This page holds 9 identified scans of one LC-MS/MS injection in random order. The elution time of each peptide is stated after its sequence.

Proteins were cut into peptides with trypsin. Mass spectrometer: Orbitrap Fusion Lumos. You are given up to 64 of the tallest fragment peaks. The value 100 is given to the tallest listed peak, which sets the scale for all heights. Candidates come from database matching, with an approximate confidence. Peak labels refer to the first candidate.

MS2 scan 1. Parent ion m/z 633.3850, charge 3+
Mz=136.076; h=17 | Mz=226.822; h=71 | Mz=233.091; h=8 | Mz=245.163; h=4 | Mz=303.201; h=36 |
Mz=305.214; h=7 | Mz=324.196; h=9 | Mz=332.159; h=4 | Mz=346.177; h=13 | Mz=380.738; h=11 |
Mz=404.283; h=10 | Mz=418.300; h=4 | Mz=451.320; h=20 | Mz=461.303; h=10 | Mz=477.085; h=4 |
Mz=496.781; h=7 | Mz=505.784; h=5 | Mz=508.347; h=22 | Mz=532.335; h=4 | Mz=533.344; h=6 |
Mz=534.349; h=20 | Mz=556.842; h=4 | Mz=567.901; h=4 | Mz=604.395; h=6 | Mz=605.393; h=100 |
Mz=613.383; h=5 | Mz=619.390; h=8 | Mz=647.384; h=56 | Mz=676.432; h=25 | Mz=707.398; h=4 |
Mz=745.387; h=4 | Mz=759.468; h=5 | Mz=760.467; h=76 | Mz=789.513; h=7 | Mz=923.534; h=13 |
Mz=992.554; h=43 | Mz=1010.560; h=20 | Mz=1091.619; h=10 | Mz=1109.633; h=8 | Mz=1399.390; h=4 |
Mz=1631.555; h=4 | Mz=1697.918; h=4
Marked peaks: 136.076: Y immonium; 303.201: y3²⁺; 305.214: whole tag; 404.283: b1; 451.320: y1; 461.303: b2; 605.393: y3; 619.390: a3; 647.384: b3; 676.432: y4; 760.467: b4; 789.513: y5; 923.534: b5; 992.554: b6-H2O; 1010.560: b6; 1091.619: b7-H2O; 1109.633: b7
Ranking:
* (tmtpro)-VGWLYSVIAPGK(tmtpro) - near certain
tR = 90.0 min

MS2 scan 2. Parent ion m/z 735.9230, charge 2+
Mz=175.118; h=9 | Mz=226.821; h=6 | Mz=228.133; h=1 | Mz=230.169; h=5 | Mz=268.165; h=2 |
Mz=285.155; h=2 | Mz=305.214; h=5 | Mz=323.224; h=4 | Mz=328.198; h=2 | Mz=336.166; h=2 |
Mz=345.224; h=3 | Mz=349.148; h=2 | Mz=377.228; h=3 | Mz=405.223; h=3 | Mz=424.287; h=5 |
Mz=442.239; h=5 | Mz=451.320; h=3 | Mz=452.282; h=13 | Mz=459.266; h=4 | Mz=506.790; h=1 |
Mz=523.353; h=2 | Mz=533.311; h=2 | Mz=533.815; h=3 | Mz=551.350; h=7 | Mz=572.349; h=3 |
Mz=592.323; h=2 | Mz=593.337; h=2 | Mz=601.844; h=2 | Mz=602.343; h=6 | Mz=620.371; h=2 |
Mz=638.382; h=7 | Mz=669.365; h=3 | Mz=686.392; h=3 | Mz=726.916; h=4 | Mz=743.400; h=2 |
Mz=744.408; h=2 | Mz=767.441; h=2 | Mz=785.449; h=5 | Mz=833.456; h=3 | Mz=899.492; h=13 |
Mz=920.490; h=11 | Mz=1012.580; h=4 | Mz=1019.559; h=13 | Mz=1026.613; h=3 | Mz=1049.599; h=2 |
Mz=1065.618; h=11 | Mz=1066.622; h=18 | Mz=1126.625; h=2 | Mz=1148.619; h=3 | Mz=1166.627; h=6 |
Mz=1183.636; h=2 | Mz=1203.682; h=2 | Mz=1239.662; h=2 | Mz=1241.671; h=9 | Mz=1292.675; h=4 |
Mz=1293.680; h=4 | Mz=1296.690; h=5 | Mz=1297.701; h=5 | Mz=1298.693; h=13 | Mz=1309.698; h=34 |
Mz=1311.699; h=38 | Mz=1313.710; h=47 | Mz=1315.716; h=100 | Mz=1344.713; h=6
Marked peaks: 175.118: y1; 285.155: internal-ING; 305.214: whole tag; 328.198: y3-NH3; 345.224: y3; 349.148: internal-SFN; 424.287: a1; 442.239: y4-NH3; 452.282: b1; 459.266: y4; 523.353: a2; 551.350: b2; 572.349: y5; 620.371: b3-H2O; 638.382: b3; 669.365: y6-NH3; 686.392: y6; 726.916: precursor-H2O²⁺; 767.441: b4-H2O; 785.449: b4; 833.456: y7; 899.492: b5; 920.490: y8; 1012.580: b6; 1019.559: y9; 1126.625: b7; 1183.636: b8
Ranking:
* (tmtpro)-FVSFNINGLR - near certain
tR = 83.1 min

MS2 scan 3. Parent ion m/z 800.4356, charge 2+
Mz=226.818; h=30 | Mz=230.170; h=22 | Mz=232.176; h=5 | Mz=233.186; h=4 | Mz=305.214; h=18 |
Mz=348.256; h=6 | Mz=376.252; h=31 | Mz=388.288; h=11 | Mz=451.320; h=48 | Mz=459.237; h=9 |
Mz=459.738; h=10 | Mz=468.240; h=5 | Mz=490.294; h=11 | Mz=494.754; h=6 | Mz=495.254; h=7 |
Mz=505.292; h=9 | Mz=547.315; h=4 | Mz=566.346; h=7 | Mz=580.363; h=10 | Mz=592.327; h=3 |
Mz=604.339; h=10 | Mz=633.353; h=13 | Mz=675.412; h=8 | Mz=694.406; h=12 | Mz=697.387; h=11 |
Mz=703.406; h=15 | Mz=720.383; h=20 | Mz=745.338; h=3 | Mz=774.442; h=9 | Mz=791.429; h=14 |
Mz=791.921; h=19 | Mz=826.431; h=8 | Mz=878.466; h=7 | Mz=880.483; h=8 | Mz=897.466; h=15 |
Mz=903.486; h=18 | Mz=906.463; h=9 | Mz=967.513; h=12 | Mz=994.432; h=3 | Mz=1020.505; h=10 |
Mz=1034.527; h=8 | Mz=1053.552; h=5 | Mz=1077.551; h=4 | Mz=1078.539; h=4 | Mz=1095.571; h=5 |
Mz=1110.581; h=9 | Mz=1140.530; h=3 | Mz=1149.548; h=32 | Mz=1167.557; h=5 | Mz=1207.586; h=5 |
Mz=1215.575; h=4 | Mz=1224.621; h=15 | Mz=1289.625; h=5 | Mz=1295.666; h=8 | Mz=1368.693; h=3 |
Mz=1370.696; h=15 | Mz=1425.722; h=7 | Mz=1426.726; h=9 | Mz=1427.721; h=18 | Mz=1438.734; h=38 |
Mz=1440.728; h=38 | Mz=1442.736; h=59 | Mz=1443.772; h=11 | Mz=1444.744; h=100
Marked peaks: 305.214: whole tag; 348.256: a1; 376.252: b1; 451.320: y1; 490.294: b2; 547.315: b3; 566.346: y2; 604.339: b4; 675.412: a5; 697.387: y3; 703.406: b5; 774.442: b6; 791.429: precursor-H2O²⁺; 791.921: precursor-NH3²⁺; 826.431: y4; 897.466: y5; 903.486: b7; 1034.527: b8; 1053.552: y7; 1110.581: y8; 1149.548: b9; 1207.586: y9-NH3; 1224.621: y9
Ranking:
* (tmtpro)-ANGGVAEMDK(tmtpro) - near certain
tR = 47.5 min

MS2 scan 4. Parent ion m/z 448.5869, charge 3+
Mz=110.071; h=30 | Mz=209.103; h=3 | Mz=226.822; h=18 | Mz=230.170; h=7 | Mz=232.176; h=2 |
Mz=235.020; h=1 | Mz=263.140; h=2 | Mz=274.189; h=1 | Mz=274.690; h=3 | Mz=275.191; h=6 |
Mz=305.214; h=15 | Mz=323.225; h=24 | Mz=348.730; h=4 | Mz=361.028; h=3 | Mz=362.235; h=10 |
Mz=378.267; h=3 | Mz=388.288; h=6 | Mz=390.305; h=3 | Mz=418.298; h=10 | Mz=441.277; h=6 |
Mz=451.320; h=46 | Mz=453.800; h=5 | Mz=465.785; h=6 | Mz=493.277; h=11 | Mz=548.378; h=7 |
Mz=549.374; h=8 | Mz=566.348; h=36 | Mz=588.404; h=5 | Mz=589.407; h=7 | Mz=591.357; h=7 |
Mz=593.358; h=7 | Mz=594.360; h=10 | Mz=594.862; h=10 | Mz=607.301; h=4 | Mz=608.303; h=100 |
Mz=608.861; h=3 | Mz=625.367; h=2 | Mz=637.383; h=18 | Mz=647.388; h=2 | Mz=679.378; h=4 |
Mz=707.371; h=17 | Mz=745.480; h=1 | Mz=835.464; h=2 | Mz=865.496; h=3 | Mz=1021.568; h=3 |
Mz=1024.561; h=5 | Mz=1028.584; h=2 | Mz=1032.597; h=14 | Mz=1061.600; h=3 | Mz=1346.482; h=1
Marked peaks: 305.214: whole tag; 362.235: b1; 451.320: y1; 493.277: b2; 566.348: y2; 608.303: b3; 637.383: y3; 679.378: a4; 707.371: b4
Ranking:
* (tmtpro)-GMDVADK(tmtpro) - near certain
tR = 49.0 min

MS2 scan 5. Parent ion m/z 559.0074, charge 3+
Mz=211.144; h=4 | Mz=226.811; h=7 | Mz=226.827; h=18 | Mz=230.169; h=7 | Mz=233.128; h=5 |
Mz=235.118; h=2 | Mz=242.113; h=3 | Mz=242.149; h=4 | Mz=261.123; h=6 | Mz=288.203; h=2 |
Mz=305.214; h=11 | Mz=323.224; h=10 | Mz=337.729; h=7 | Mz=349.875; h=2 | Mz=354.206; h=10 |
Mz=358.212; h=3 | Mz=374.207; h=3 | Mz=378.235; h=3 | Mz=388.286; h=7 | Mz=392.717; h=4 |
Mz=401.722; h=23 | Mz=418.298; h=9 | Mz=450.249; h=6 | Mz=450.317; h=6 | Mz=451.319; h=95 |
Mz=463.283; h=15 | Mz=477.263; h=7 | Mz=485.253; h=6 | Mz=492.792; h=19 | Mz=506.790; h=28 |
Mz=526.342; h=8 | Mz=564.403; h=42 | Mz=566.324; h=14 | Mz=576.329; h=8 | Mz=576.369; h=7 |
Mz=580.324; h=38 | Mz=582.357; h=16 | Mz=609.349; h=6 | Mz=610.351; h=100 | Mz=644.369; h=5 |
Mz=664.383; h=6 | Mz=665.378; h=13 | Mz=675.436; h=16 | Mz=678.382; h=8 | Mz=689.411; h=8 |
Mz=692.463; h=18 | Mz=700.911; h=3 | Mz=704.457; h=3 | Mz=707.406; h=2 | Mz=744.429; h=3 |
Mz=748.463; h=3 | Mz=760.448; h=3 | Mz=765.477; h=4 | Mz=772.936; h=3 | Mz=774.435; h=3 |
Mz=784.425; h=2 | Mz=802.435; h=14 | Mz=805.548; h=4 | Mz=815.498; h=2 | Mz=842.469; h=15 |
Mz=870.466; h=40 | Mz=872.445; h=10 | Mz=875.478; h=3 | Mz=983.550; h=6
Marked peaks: 233.128: internal-PY-CO; 242.149: internal-IQ; 261.123: internal-PY; 305.214: whole tag; 374.207: internal-PYI; 451.319: y1; 463.283: b2; 564.403: y2; 582.357: a3; 610.351: b3; 675.436: y3-NH3; 692.463: y3; 707.406: b4; 805.548: y4; 842.469: a5; 870.466: b5; 983.550: b6
Ranking:
* (tmtpro)-TGFPYIQLK(tmtpro) - near certain
tR = 82.4 min

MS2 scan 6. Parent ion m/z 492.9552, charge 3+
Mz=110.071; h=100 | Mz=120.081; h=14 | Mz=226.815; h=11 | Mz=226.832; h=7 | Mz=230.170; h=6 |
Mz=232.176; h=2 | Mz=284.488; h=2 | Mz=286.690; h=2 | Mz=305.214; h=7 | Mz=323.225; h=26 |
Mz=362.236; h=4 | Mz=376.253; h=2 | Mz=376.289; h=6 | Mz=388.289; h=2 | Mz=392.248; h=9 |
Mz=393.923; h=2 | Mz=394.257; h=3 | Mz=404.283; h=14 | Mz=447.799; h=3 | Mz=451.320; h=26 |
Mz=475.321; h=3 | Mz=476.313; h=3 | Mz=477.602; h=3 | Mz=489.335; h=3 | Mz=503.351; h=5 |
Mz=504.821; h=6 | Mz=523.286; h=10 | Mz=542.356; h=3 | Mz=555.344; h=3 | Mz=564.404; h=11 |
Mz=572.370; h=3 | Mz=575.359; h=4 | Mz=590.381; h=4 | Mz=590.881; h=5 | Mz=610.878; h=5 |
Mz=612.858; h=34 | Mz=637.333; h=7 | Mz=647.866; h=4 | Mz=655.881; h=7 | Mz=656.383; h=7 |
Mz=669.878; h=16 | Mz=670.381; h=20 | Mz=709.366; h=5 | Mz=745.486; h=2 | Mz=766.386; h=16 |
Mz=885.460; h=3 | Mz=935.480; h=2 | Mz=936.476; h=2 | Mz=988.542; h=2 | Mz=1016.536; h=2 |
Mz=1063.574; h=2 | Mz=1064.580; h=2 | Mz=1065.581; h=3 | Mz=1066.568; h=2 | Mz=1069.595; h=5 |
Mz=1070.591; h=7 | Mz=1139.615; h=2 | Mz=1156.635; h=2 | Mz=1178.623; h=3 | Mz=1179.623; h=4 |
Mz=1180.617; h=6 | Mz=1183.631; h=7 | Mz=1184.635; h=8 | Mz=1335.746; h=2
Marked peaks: 120.081: F immonium; 305.214: whole tag; 392.248: b1; 451.320: y1; 523.286: b2; 564.404: y2; 709.366: b3; 766.386: b4
Ranking:
* (tmtpro)-SMWGFLK(tmtpro) - near certain
tR = 85.8 min

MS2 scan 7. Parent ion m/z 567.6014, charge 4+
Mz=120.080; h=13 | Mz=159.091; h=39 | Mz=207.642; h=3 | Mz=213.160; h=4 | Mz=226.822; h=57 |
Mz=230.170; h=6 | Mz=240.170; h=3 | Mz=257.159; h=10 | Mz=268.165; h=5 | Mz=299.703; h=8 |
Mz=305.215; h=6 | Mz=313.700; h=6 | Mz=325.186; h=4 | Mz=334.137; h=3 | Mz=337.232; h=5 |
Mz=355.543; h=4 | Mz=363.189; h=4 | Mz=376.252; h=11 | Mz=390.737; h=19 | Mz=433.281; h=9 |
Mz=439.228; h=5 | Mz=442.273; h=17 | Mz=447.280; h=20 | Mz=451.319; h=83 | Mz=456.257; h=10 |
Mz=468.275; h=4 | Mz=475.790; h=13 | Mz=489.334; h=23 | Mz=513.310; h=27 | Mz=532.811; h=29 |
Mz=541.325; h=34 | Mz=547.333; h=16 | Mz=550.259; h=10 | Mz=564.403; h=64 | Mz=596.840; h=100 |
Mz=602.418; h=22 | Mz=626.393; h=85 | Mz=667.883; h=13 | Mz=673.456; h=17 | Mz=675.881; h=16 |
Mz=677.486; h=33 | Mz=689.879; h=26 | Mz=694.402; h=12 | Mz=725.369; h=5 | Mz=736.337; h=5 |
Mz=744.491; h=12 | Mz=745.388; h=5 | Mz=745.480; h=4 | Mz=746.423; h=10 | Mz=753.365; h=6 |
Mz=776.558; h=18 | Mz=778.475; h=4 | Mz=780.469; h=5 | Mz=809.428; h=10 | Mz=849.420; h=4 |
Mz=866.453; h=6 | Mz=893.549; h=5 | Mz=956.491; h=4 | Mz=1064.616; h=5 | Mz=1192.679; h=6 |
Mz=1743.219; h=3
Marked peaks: 159.091: W immonium; 213.160: internal-LV; 257.159: b2²⁺; 268.165: internal-LPG; 305.215: whole tag; 313.700: b3²⁺; 325.186: internal-PGLG; 390.737: b5²⁺; 439.228: internal-PGLGN; 442.273: b1; 447.280: b6²⁺; 451.319: y1; 475.790: b7²⁺; 513.310: b2; 532.811: b8²⁺; 564.403: y2; 596.840: b9²⁺; 626.393: b3; 677.486: y3; 689.879: b10²⁺; 746.423: b11²⁺; 776.558: y4; 780.469: b5; 893.549: b6; 1064.616: b8; 1192.679: b9
Ranking:
* (tmtpro)-HALPGLGNQWLVLLK(tmtpro) - near certain
tR = 88.8 min

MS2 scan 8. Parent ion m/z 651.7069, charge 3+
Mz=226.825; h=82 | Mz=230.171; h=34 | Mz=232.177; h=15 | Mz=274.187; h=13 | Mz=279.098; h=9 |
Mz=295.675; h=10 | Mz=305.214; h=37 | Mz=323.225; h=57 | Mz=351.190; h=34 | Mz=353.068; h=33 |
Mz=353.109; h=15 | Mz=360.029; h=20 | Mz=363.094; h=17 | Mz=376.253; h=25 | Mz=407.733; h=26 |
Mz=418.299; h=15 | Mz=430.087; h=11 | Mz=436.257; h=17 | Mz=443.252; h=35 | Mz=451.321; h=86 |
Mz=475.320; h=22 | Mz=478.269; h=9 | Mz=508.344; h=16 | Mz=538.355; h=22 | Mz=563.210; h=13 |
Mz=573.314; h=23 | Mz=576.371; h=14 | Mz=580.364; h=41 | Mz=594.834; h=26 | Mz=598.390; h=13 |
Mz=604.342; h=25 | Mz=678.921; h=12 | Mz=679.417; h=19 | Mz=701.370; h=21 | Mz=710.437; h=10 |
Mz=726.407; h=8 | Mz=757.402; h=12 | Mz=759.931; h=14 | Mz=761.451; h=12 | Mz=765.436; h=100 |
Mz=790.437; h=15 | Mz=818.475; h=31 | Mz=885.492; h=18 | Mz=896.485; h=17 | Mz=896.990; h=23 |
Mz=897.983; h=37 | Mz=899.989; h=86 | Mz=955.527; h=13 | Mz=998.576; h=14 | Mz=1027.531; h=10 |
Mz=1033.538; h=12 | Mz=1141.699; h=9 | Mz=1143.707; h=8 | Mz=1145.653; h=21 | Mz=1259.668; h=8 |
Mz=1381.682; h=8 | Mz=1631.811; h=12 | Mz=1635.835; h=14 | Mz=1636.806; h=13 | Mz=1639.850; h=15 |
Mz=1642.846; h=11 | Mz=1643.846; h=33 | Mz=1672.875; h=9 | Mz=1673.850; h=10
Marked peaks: 305.214: whole tag; 351.190: b3²⁺; 407.733: b4²⁺; 436.257: b1; 443.252: b5²⁺; 451.321: y1; 478.269: y5²⁺; 573.314: b2; 598.390: y2; 701.370: b3; 761.451: y3; 818.475: y4; 885.492: b5; 955.527: y5; 998.576: b6
Ranking:
* (tmtpro)-MHQIALHGYFK(tmtpro) - near certain
tR = 61.0 min

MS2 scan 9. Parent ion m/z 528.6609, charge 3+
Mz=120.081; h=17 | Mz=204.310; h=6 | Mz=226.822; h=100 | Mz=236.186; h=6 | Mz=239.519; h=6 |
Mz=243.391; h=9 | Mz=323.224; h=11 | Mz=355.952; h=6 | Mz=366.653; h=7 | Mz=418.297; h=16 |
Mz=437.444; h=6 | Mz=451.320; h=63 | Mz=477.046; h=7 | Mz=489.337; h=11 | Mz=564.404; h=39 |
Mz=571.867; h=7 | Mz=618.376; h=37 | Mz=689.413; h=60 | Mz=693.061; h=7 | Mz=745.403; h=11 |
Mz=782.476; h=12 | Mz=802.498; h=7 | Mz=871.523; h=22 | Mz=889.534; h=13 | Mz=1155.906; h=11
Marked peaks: 418.297: b1; 451.320: y1; 489.337: b2; 564.404: y2; 618.376: b3; 689.413: b4; 782.476: y4; 802.498: b5; 871.523: b6-H2O; 889.534: b6
Ranking:
* (tmtpro)-LAEALSMLK(tmtpro) - near certain
tR = 89.2 min